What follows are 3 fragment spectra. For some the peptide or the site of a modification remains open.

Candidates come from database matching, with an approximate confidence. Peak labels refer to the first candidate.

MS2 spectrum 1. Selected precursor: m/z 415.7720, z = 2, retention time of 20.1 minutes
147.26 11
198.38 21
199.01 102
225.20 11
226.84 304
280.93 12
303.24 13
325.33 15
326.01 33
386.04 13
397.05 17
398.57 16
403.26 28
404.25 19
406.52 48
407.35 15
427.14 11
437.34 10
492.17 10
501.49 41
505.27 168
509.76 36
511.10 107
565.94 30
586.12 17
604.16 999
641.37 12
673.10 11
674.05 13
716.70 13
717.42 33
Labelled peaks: y5 = 505.27; y6 +V = 604.16; y7 +L = 717.42; b2 +LL = 226.84; b3 +V = 326.01; a2 = 199.01
Leading candidate: LLVTTVGK [firm, 99%]
Mods: none; Theoretical neutral mass: 829.5273 Da; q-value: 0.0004; Residues whose order the peaks leave open: T4-K8

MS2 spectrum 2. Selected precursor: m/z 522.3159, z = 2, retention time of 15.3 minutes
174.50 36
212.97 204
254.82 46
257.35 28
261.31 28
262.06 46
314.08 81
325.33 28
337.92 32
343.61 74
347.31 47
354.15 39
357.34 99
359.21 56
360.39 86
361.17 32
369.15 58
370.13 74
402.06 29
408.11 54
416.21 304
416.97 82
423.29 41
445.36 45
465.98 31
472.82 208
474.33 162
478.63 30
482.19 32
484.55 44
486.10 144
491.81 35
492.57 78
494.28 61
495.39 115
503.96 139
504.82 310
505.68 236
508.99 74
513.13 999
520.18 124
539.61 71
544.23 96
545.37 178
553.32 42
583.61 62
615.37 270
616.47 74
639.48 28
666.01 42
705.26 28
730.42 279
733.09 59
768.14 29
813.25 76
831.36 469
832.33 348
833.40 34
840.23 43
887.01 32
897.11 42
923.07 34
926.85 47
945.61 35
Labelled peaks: y3 +RGK = 360.39; y5 +AI = 544.23; y6 +A = 615.37; y7 +D = 730.42; y8 +T = 831.36; y8²⁺ = 416.21; y9²⁺ +L = 472.82; b2 +VL = 212.97; b3 +T = 314.08; b5-H2O = 482.19; b6-H2O = 553.32; precursor-H2O²⁺ = 513.13; y6 isotope = 616.47
Leading candidate: VLTDAAIRGK [firm, 99%]
Mods: none; Theoretical neutral mass: 1042.6135 Da; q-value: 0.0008; Residues whose order the peaks leave open: A6-I7, R8-K10

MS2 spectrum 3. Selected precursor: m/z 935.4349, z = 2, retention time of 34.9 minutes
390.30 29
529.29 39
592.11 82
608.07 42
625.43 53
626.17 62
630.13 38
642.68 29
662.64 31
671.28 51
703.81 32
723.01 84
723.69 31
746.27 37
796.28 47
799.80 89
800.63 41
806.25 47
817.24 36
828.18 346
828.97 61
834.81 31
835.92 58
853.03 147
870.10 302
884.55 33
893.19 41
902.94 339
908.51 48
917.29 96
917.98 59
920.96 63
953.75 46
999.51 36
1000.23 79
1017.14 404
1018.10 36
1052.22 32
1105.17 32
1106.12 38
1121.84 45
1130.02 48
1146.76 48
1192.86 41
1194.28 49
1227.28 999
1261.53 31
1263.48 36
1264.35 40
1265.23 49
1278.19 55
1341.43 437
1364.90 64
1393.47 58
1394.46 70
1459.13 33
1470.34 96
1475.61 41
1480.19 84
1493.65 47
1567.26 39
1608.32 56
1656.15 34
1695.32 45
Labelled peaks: y6 = 592.11; y7 +M = 723.01; y8 +M[Oxidation] = 870.10; y9 +F = 1017.14; y11 +PI = 1227.28; y12 +N = 1341.43; y13 +E = 1470.34; y14²⁺ +Q = 799.80; y15²⁺ +G = 828.18; b9 = 1000.23; b11 +M[Oxidation]M = 1278.19; b13 +SD = 1480.19; y8-NH3 = 853.03; b6-NH3 = 626.17; y9 isotope = 1018.10
Leading candidate: TLGQENPIFM[Oxidation]MSDSGAR [fair, 80%]; alternatively TLGQENPIFMM[Oxidation]SDSGAR [speculative, 20%]
Same sequence; the site is what is uncertain.

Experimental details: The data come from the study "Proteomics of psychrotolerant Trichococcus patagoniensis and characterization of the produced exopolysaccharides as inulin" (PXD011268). In terms of species, the sample is from Trichococcus patagoniensis. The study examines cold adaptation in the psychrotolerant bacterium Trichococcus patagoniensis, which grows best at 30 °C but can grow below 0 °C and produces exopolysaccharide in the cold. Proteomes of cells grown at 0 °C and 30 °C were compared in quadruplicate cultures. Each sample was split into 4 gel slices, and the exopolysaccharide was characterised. Enzyme used for proteolysis: trypsin. The fragmentation method was CID, and the measurements were made on LTQ Orbitrap. Fragment m/z values are accurate only to about 0.5.